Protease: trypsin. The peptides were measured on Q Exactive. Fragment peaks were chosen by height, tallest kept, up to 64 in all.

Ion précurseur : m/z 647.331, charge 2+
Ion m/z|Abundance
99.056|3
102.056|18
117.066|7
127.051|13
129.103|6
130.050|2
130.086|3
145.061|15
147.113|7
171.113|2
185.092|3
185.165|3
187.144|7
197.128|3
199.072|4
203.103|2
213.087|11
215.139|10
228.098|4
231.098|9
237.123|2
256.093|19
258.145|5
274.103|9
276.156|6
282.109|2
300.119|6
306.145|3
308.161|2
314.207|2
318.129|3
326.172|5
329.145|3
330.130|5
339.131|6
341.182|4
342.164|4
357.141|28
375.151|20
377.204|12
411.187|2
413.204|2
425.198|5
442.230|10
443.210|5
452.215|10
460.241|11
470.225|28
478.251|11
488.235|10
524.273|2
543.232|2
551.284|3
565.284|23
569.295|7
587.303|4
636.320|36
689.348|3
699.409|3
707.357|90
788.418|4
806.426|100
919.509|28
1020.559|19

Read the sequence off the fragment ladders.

The precursor m/z of 647.331 at charge 2+ translates to a neutral mass of 1292.647 Da.

y ladder as read from the C-terminus, with water plus a proton (19.018) as the base:
y1 147.113: +128.095 = K
y2 276.156: +129.043 = E
y3 377.204: +101.048 = T
y4 478.251: +101.047 = T
y5 565.284: +87.033 = S
y6 636.320: +71.036 = A
y7 707.357: +71.037 = A
y8 806.426: +99.069 = V
y9 919.509: +113.083 = L/I
y10 1020.559: +101.050 = T
Subtracting the last y ion from MH+: 273.10 = possibly C(+57.02) + L/I, or S + W (order not shown)

Here is the b series, read from the N-terminus and starting from a proton (1.007):
b2 145.061: +144.054 = possibly G + S (order not shown)
b3 274.103: +129.042 = E
b4 375.151: +101.048 = T
b5 488.235: +113.084 = L/I
b6 587.303: +99.068 = V

Putting the steps together: (144.054 Da)ETLVAASTTEK. This is not a full sequence. Each L may be isoleucine.

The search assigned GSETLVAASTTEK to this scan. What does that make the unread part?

GS accounts for the 144.054 gap (calc. 144.053).
Peptide mass: 1292.646 Da (calculated).

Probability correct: 99%
Interpreted peaks:
- y1, 147.11
- y2, 276.16
- y3, 377.20
- y4, 478.25
- y5, 565.28
- y6, 636.32
- y7, 707.36
- y8, 806.43
- y9, 919.51
- y10, 1020.56
- b2, 145.06
- b3, 274.10
- b4, 375.15
- b5, 488.24
- b6, 587.30
- y1-H2O, 129.10
- y1-NH3, 130.09
- y2-H2O, 258.15
- y4-H2O, 460.24
- y7-H2O, 689.35
- y8-H2O, 788.42
- b2-H2O, 127.05
- b3-H2O, 256.09
- b4-H2O, 357.14
- b5-H2O, 470.23
- b6-H2O, 569.30
- a2, 117.07
- int(VA), 171.11
- int(TT-H2O), 185.09
- int(TL-CO), 187.14
- int(TL-H2O), 197.13
- int(TT), 203.10
- int(ET-H2O), 213.09
- int(TL), 215.14
- int(ET), 231.10
- int(SET-H2O), 300.12
- int(TLV), 314.21
- int(SET), 318.13
- E immonium, 102.06